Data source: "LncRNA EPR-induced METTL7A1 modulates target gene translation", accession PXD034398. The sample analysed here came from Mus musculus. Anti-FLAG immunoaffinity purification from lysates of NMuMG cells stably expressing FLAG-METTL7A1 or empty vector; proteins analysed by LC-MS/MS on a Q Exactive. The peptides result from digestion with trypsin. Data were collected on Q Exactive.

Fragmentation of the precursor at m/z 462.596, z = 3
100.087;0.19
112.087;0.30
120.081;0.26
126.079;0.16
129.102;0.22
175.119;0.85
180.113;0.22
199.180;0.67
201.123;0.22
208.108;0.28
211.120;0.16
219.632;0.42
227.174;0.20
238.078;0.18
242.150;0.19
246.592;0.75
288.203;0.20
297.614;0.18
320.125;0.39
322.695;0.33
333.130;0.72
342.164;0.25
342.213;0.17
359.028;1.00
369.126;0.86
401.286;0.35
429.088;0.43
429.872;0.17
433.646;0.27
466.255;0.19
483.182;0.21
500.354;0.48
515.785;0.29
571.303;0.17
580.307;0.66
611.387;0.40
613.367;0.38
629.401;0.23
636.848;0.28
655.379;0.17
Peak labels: 112.087 is R-NH3 immonium | 175.119 is y1 | 199.180 is a2 | 227.174 is b2 | 322.695 is y5 2+ | 466.255 is y8 2+ | 515.785 is y9 2+ | 571.303 is y10-H2O 2+ | 580.307 is y10 2+ | 636.848 is y11 2+
Interpretation: LLEVTADLAERR
How sure: 0.99
Formula: C59H104N18O20
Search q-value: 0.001
Protein match: Smoothelin (Smtn, Q921U8)
Protein positions: 17-28
Taxon: Mus musculus
Measured neutral mass: 1384.766 Da
Order not fixed by the main ion series: T5-D7, L8-R11